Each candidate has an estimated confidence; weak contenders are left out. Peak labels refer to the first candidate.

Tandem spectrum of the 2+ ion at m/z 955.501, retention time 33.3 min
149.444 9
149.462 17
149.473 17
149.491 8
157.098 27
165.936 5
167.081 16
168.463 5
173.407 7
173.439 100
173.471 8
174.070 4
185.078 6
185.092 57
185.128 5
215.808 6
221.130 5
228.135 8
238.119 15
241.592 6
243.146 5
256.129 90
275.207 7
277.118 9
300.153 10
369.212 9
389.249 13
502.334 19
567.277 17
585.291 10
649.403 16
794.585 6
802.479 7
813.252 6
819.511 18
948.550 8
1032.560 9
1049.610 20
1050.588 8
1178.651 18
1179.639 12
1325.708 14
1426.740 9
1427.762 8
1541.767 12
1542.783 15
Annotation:
mz,ion
275.207,y(2) +KK
389.249,y(3) +N
502.334,y(4) +L
649.403,y(5) +F
819.511,y(7) +GL
948.550,y(8) +E
1049.610,y(9) +T
1178.651,y(10) +E
1325.708,y(11) +F
1426.740,y(12) +T
1541.767,y(13) +D
185.092,b(2) +(ac)-AA
256.129,b(3) +A
369.212,b(4) +L
585.291,b(6) +DT
802.479,y(7)-NH3
1032.560,y(9)-NH3
167.081,b(2)-H2O
238.119,b(3)-H2O
567.277,b(6)-H2O
157.098,a(2)
228.135,a(3)
185.128,int(AL)
243.146,int(NK)
277.118,int(FE)
300.153,int(ALD)
1542.783,y(13) isotope
Match: (ac)-AAALDTFETEGLFLNKK (confidence 85%)
Mods: acetylation on the N-terminus; Calculated mass: 1908.9833 Da; Intensity explained: 66%; Bond coverage: 13 of 16; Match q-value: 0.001; Measured neutral mass: 1908.987 Da; Residues whose order the peaks leave open: A1-A2, G11-L12

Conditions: Taxon: Clostridioides difficile 630. The sample: strain: 630; material: cell lysate; extract: RNA-bait pull-down eluate (streptavidin beads). Cleavage enzyme: trypsin. MS/MS on Orbitrap Fusion, fragmentation by HCD.